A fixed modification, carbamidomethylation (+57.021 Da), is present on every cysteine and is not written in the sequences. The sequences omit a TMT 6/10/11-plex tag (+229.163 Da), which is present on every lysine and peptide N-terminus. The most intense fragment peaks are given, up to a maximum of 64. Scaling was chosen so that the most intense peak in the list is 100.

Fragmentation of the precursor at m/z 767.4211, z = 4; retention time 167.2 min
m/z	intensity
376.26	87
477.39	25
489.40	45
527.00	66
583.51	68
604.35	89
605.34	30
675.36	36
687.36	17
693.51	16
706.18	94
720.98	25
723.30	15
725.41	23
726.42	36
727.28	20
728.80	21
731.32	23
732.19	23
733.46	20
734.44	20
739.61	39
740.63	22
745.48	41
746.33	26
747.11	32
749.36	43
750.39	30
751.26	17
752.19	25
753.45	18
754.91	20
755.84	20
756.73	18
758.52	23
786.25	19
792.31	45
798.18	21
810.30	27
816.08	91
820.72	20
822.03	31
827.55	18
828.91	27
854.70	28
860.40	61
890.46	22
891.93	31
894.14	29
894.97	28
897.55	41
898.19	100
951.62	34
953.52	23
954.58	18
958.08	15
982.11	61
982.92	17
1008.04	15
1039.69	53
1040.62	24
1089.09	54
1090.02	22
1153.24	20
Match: VVSPIIDVINMDNFQYVGASADLK 90%
Modified residues: only the fixed ones
Elemental formula: C133[13C]8H226N30[15N]2O41S
Calculated mass: 3065.6513 Da
Error: +1.3 ppm
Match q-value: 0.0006
Protein match: Polypeptide N-acetylgalactosaminyltransferase 2 (GALNT2, Q10471)
Organism: Homo sapiens
Ions assigned: 376.26 = y1 | 489.40 = y2 | 604.35 = y3 | 605.34 = y3 M+1 | 675.36 = y4 | 725.41 = b5 | 828.91 = y13++ | 890.46 = y7 | 894.14 = b14++ | 951.62 = y15++ | 953.52 = b7 | 958.08 = b15++ | 1008.04 = y16++ | 1039.69 = b16++ | 1089.09 = b17++ | 1153.24 = b19++

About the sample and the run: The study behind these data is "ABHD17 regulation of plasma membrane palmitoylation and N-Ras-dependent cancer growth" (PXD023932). Species of origin: Homo sapiens. Sample conditions: strain: OCI-AML3; material: cells. enzyme=trypsin. Spectra were acquired by CID fragmentation. Expect fragment mass errors of up to 0.5 m/z.